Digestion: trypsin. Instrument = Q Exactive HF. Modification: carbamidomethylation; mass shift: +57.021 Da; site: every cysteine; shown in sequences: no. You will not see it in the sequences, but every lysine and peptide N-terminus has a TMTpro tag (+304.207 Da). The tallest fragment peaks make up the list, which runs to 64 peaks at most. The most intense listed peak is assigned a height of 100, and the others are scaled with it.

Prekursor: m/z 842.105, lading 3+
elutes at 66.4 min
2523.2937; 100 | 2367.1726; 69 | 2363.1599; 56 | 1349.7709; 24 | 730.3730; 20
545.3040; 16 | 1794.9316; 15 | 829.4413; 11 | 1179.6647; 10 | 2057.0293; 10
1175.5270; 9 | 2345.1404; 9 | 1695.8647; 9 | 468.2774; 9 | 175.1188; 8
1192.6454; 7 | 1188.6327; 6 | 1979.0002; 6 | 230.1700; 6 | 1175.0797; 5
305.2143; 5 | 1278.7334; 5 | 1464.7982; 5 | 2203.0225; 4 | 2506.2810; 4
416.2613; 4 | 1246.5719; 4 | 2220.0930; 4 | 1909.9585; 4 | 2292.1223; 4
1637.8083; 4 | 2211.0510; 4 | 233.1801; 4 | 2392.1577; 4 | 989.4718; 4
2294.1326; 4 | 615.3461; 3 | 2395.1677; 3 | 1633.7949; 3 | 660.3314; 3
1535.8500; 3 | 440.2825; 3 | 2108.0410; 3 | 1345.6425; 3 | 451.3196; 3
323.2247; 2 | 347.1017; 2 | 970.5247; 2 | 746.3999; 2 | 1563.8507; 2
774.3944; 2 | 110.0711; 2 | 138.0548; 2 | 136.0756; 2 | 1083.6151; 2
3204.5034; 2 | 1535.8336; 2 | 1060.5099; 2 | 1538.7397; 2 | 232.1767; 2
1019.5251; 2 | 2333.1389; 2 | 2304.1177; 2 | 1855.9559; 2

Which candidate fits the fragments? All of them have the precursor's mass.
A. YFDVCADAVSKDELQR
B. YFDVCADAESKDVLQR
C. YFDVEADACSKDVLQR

Answer: A

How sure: secure, 99%
Labelled peaks: {"y1": 175.1188, "y3": 416.2613, "y4": 545.3040, "y5": 660.3314, "y7": 1179.6647, "y8": 1278.7334, "y9": 1349.7709, "y10": 1464.7982, "y11": 1535.8336, "y12": 1695.8647, "y13": 1794.9316, "y14": 1909.9585, "y15": 2057.0293, "b1": 468.2774, "b2": 615.3461, "b3": 730.3730, "b4": 829.4413, "b5": 989.4718, "b6": 1060.5099, "b7": 1175.5270, "b8": 1246.5719, "b9": 1345.6425, "a1": 440.2825, "internal CAD": 347.1017, "imm(Y)": 136.0756, "cleaved tag": 305.2143}